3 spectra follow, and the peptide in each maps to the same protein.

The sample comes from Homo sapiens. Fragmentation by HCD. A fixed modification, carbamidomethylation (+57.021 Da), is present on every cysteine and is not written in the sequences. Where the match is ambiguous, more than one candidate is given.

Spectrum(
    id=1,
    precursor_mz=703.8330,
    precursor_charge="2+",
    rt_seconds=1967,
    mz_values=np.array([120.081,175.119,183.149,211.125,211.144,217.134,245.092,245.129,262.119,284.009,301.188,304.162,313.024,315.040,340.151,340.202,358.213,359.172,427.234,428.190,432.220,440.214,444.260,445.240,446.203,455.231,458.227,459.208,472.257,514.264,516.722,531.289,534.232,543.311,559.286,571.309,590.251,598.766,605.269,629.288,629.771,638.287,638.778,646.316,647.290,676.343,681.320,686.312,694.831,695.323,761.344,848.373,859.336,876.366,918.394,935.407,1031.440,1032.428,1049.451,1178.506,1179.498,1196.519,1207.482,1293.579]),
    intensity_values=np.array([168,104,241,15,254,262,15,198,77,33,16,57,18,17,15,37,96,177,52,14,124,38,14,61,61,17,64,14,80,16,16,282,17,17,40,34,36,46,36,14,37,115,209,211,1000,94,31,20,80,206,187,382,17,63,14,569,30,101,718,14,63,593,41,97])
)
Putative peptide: LPFNSSDDVQER
How sure: very high
Fragment assignments: 647.290 y(11)++, 1049.451 y(9), 1196.519 y(10), 935.407 y(8), 848.373 y(7), 531.289 y(4), 217.134 internal PF-CO, 211.144 b(2), 183.149 a(2), 646.316 b(6), 638.778 y(11)-NH3++, 695.323 precursor-NH3++, 245.129 internal PF, 761.344 b(7), 359.172 internal PFN, 120.081 imm(F), 432.220 y(3), 638.287 y(11)-H2O++, 175.119 y(1), 1032.428 y(9)-NH3, 1293.579 y(11), 358.213 b(3), 472.257 b(4), 694.831 precursor-H2O++, 262.119 internal FN, 876.366 b(8), 1179.498 y(10)-NH3, 446.203 internal PFNS, 304.162 y(2), 598.766 y(10)++, 559.286 b(5), 340.202 b(3)-H2O, 590.251 y(10)-NH3++, 1031.440 y(9)-H2O, 455.231 b(4)-NH3, 514.264 y(4)-NH3, 444.260 a(4), 1178.506 y(10)-H2O, 629.288 b(6)-NH3

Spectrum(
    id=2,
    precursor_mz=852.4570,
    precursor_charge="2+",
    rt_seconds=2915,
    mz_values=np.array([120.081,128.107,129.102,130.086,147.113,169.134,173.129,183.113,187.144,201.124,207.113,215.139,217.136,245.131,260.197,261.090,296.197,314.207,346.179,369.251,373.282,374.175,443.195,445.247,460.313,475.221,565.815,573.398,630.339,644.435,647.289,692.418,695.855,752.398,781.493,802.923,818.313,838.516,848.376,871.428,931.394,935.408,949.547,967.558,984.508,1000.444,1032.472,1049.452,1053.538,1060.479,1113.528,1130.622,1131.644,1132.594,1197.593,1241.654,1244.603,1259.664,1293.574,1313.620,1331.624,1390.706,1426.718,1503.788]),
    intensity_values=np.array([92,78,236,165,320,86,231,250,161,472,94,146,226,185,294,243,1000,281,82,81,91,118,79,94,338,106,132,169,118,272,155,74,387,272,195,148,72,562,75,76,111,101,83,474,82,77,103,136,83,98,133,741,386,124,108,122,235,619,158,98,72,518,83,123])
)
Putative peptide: VTIMEYEGHALSLLK
How sure: very high
Fragment assignments: 296.197 b(3)-H2O, 1130.622 y(10), 1259.664 y(11), 838.516 y(8), 1390.706 y(12), 967.558 y(9), 201.124 b(2), 695.855 y(12)++, 460.313 y(4), 147.113 y(1), 260.197 y(2), 314.207 b(3), 644.435 y(6), 752.398 y(13)++, 183.113 b(2)-H2O, 261.090 internal ME, 129.102 y(1)-H2O, 1244.603 b(11), 173.129 a(2), 217.136 internal IM-CO, 781.493 y(7), 245.131 internal IM, 573.398 y(5), 130.086 y(1)-NH3, 187.144 internal TI-CO, 802.923 y(14)++, 215.139 internal TI, 565.815 y(10)++, 1503.788 y(13), 1241.654 y(11)-H2O, 374.175 internal IME, 630.339 y(11)++, 475.221 internal TIME, 1313.620 b(12)-H2O, 1060.479 b(9), 445.247 b(4), 373.282 y(3), 949.547 y(9)-H2O, 346.179 internal TIM, 1331.624 b(12)

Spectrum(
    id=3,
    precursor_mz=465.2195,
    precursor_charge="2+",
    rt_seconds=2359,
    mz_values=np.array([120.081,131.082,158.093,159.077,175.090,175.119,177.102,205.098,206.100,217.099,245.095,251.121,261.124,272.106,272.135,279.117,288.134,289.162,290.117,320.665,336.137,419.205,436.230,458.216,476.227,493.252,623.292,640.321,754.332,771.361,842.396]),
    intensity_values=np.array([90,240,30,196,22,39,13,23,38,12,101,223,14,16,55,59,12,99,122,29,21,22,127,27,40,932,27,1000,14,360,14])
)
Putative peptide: SAMFGFGGR
How sure: very high
Fragment assignments: 640.321 y(6), 493.252 y(5), 771.361 y(7), 131.082 a(2), 251.121 internal MF-CO, 159.077 b(2), 436.230 y(4), 290.117 b(3), 289.162 y(3), 120.081 imm(F), 279.117 internal MF, 272.135 y(3)-NH3, 476.227 y(5)-NH3, 175.119 y(1), 158.093 y(1)-NH3, 320.665 y(6)++, 623.292 y(6)-NH3, 205.098 internal FG, 419.205 y(4)-NH3, 336.137 internal MFG, 272.106 b(3)-H2O, 842.396 y(8), 754.332 y(7)-NH3, 177.102 internal FG-CO

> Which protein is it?
Ceramide kinase-like protein (CERKL, Q49MI3).

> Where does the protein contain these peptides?
VTIMEYEGHALSLLK (203-217), SAMFGFGGR (347-355), LPFNSSDDVQER (393-404).

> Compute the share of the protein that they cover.
The protein has 558 residues and they cover 36 of them (6%).